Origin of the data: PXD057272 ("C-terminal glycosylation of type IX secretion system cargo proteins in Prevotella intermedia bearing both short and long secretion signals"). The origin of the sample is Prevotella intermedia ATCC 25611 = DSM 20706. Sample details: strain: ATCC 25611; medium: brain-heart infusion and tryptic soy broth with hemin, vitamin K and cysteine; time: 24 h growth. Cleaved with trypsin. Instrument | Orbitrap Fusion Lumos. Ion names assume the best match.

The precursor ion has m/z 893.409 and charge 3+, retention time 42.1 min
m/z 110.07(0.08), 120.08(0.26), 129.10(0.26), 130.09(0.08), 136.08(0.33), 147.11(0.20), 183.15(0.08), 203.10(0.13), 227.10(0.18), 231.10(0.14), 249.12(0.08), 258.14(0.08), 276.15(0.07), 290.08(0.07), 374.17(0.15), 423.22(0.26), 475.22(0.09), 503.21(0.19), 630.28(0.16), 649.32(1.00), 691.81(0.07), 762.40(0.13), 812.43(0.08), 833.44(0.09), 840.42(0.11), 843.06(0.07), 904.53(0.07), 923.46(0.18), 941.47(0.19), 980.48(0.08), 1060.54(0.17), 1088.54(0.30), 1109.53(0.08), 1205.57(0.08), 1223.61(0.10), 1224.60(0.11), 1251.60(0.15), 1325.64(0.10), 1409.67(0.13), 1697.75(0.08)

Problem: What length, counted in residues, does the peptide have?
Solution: 22 residues.

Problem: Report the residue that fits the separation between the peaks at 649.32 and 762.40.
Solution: The peaks are 113.08 apart, matching leucine or isoleucine (L/I) with residue mass 113.08.

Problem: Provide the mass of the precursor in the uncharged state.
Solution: Applying (m/z − 1.00728) × 3 yields 2677.205 Da.

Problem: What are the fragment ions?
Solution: 649.32 -> y5, 136.08 -> immonium Y, 1088.54 -> b9, 120.08 -> immonium F, 423.22 -> y3, 129.10 -> y1-H2O, 147.11 -> y1, 941.47 -> b8, 503.21 -> PEFE internal, 923.46 -> b8-H2O, 227.10 -> PE internal, 1060.54 -> a9, 630.28 -> b5, 1251.60 -> b10, 374.17 -> PEF internal, 231.10 -> b2, 1409.67 -> b12, 762.40 -> y6, 203.10 -> a2, 840.42 -> b7, 1223.61 -> a10, 833.44 -> y7, 249.12 -> TF internal, 980.48 -> y8, 1109.53 -> y9, 130.09 -> y1-NH3, 258.14 -> y2-H2O, 812.43 -> a7, 290.08 -> C[Carbamidomethyl]E internal, 276.15 -> y2

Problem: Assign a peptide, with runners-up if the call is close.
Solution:
#1 TEENRPLTFYTGC[Carbamidomethyl]EM[Oxidation]ALPEFEK [0.99]